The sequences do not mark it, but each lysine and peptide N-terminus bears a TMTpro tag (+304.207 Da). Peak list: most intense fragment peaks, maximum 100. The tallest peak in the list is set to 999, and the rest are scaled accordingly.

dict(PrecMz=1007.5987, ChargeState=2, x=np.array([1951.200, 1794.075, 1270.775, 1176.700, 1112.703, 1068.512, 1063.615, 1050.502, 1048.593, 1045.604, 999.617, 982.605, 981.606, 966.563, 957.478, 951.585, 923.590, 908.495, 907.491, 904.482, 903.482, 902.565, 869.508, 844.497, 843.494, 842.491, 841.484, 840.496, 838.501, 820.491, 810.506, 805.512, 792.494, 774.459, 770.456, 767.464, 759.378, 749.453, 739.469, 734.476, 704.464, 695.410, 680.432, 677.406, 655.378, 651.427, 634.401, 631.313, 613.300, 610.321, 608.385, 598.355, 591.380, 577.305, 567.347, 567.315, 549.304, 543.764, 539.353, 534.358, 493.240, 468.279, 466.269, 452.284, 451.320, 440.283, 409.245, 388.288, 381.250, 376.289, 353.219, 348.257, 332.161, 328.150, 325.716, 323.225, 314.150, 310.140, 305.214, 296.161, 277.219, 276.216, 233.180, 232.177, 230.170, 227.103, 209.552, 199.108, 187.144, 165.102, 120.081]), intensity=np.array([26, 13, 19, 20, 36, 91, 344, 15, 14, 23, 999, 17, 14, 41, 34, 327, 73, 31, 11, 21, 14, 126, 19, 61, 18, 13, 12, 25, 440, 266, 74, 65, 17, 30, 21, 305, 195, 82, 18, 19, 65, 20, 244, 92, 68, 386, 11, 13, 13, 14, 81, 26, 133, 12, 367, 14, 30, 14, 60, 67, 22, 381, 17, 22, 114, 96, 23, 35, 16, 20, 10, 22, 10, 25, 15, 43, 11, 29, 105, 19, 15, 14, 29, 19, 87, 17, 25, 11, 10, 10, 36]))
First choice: YVISAIPPTLGM(ox)K
Probability correct: 99%
Lower-ranked matches: nothing close
Precursor error: -0.1 ppm | Protein: Amine oxidase [flavin-containing] B (MAOB, P27338) | Position in protein: 259-271 | Protein's organism: Homo sapiens | Order not fixed by the main ion series: T9-L10
What each peak is:
y_1+	451.32
y_2+	598.36
y_3+	655.38
y_5+	869.51
y_6+	966.56
y_7+	1063.62
y_8+	1176.70
b_1+	468.28
b_2+	567.35
b_3+	680.43
b_4+	767.46
b_5+	838.50
b_6+	951.59
y_2-CH4SO+	534.36
y_3-CH4SO+	591.38
y_4-CH4SO+	704.46
y_5-CH4SO+	805.51
y_6-CH4SO+	902.57
y_7-CH4SO+	999.62
y_7-H2O+	1045.60
y_8-CH4SO+	1112.70
y_10-CH4SO+	1270.78
b_4-H2O+	749.45
b_5-H2O+	820.49
a_1+	440.28
a_2+	539.35
a_4+	739.47
a_5+	810.51
a_6+	923.59
internal-PT	199.11
internal-PPT	296.16
internal-IPPT	409.25
internal-PPTLG	466.27
internal-PPTLGM(ox)	613.30
cleaved tag	305.21

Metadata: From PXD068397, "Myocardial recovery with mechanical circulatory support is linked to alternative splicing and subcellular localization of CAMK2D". Sample species: Homo sapiens. The protein sample was treated with trypsin for digestion. What were the spectra measured on? Q Exactive HF-X. The peak lists were processed by MaxQuant, which moves fragments of known charge to their 1+ m/z.